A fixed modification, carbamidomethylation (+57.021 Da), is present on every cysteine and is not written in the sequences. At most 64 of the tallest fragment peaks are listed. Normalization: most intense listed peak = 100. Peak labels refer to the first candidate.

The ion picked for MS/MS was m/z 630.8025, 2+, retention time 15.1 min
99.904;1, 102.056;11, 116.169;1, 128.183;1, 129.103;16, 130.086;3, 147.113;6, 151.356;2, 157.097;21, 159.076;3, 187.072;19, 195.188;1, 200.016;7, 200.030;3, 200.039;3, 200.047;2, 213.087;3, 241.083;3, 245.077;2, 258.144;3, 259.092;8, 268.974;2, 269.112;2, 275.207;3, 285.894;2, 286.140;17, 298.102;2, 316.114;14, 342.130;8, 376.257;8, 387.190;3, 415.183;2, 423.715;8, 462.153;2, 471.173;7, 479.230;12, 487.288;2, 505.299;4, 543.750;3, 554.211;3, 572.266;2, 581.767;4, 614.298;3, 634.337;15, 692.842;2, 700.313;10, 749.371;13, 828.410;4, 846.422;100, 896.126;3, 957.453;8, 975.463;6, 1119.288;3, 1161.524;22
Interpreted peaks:
147.113 y1 +K
275.207 y2 +K
376.257 y3 +T
505.299 y4 +E
634.337 y5 +E
749.371 y6 +N[Deamidated]
846.422 y7 +P
423.715 y7^2
975.463 y8 +E
1161.524 y10 +GE
157.097 b2 +VG
286.140 b3 +E
415.183 b4 +E
130.086 y1-17
487.288 y4-18
828.410 y7-18
957.453 y8-18
479.230 y8-18^2
543.750 y9-18^2
572.266 y10-18^2
129.103 a2
258.144 a3
387.190 a4
159.076 GE-28 internal
187.072 GE internal
213.087 PN[Deamidated] internal
241.083 EE-18 internal
245.077 N[Deamidated]E internal
259.092 EE internal
298.102 GEE-18 internal
316.114 GEE internal
342.130 EPN[Deamidated] internal
471.173 EEPN[Deamidated] internal
700.313 PN[Deamidated]EETK internal
102.056 Imm-E
Best candidate: VGEEPN[Deamidated]EETKK
Match confidence: 99%
Formula: C52H85N13O23; Calculated mass: 1259.5881 Da; Precursor mass error: +1.8 ppm; From protein: Sulfatase-modifying factor enzyme-like domain-containing protein (TPHV1_80003, A0A0B7H1Y9); Position in protein: 134-144; Measured neutral mass: 1259.590 Da; Order not fixed by the main ion series: none

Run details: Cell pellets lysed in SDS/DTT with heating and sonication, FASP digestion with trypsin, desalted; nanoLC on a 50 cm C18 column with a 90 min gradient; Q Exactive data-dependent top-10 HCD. Recorded for this sample: organism: Treponema phagedenis; material: cell pellet. Proteins were subjected to digestion with trypsin. Spectrometer: Q Exactive.